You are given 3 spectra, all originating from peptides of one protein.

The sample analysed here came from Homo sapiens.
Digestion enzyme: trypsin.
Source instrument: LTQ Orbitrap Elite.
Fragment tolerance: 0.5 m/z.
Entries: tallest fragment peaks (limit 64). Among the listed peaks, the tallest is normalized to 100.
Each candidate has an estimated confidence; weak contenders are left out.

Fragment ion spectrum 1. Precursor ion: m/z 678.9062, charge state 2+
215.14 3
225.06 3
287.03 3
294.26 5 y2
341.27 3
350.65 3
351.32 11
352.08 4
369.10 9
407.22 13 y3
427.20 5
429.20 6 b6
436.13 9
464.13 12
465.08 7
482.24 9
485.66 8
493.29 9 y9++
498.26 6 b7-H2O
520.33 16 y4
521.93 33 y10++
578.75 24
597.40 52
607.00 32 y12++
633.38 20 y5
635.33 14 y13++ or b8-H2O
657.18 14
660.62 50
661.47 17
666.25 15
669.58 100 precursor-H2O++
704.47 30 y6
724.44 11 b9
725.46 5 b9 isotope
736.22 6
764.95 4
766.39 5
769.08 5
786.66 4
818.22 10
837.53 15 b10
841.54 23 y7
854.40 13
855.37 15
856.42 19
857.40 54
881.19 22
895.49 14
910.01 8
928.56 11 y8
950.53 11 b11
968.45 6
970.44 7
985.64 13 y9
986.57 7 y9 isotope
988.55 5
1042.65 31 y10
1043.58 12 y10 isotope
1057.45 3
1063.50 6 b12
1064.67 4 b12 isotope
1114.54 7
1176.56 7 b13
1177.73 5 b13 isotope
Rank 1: SGGLGGSHALLLLR[Label:13C(6)] [very high]

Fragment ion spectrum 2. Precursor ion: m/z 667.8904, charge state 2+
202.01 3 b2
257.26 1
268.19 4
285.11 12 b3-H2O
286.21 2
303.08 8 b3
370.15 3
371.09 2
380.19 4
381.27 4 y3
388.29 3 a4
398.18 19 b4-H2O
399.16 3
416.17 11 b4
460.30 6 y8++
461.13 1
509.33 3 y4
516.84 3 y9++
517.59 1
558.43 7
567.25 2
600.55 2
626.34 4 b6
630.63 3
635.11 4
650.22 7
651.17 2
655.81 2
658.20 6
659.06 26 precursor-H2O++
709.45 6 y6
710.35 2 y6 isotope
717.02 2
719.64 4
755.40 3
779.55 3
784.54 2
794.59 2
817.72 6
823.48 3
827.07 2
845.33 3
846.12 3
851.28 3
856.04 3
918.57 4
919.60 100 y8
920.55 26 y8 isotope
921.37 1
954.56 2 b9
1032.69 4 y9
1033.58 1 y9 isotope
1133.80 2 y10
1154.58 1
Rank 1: SNTLPISLQSIR[Label:13C(6)] [very high]

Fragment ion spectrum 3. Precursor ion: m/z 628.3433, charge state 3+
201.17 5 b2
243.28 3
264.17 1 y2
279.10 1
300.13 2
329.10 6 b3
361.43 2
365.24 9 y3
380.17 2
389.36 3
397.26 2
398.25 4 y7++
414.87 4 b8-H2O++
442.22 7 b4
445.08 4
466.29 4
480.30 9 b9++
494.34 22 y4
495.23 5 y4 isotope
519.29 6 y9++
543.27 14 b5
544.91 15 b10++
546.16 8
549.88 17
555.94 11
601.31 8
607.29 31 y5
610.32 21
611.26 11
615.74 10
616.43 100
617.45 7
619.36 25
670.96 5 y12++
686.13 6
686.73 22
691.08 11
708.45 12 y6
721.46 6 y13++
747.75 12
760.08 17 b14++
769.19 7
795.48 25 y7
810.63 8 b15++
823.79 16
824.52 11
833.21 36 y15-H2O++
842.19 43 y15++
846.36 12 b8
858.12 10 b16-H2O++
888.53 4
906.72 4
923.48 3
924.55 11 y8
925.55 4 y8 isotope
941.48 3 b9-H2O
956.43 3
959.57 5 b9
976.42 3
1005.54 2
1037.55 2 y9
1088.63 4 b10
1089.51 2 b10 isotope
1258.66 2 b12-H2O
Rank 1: TVQLTSSELESTLETLK[Label:2H(4)] [very high]

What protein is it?
Leucine-rich PPR motif-containing protein, mitochondrial (LRPPRC, P42704).

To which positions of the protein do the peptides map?
SGGLGGSHALLLLR (115-128), SNTLPISLQSIR (530-541), TVQLTSSELESTLETLK (656-672).

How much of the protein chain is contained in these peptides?
In residues: 43 of 1394, or 3%.